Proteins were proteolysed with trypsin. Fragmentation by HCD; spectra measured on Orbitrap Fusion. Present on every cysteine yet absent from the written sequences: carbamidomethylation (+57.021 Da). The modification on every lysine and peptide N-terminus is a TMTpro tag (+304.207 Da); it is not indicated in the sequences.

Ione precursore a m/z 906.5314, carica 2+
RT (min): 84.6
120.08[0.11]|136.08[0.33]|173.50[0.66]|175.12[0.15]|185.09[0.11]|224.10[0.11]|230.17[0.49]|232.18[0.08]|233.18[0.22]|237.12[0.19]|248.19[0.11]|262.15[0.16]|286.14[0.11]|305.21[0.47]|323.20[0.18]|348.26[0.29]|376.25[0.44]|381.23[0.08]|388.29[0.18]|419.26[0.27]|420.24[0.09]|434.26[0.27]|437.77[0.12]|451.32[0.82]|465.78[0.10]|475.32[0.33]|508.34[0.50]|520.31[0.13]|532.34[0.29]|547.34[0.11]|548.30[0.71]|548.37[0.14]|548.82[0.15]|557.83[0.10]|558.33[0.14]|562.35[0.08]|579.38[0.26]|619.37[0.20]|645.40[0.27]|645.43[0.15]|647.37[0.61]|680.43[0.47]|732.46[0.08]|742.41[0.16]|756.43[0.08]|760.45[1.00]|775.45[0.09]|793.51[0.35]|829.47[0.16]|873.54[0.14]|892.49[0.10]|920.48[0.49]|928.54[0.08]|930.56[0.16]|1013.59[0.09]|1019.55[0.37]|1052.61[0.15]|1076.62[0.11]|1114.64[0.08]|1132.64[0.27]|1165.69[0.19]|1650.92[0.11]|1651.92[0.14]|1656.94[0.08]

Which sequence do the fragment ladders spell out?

Neutral precursor mass: 1811.048 Da, from m/z 906.5314 at charge 2+.

y series read C-terminus first; origin at water plus a proton (19.018):
y1 451.32: +432.30 = K(+304.21)
y2 579.38: +128.06 = Q
y3 680.43: +101.05 = T
y4 793.51: +113.08 = L/I
y6 1052.61: +259.10 = a gap, perhaps C(+57.02) + V, or M + Q
y7 1165.69: +113.08 = L/I
From the last y ion to the whole peptide (MH+): 646.37 = a gap (residues unknown)

b ions: N-terminus first, starting mass one proton (1.007):
b1 419.26: +418.25 = N with the terminal +304.21
b2 548.30: +129.04 = E
b3 647.37: +99.07 = V
b4 760.45: +113.08 = L/I
b5 920.48: +160.03 = C(+57.02)
b6 1019.55: +99.07 = V
b7 1132.64: +113.09 = L/I
Final b -> MH+ less water: 661.40 = a gap (residues unknown)

Matched to NEVLCVLTQK, 1811.047 Da calc. The mass differences alone cannot distinguish L from I.

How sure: secure, 99%
Identified fragments: y1 +K (451.32), y2 +Q (579.38), y3 +T (680.43), y4 +L (793.51), y6 +CV (1052.61), y7 +L (1165.69), b1 +N (419.26), b2 +E (548.30), b3 +V (647.37), b4 +L (760.45), b5 +C (920.48), b6 +V (1019.55), b7 +L (1132.64), y2-NH3 (562.35), a2 (520.31), a3 (619.37), a4 (732.46), a5 (892.49), whole tag (305.21)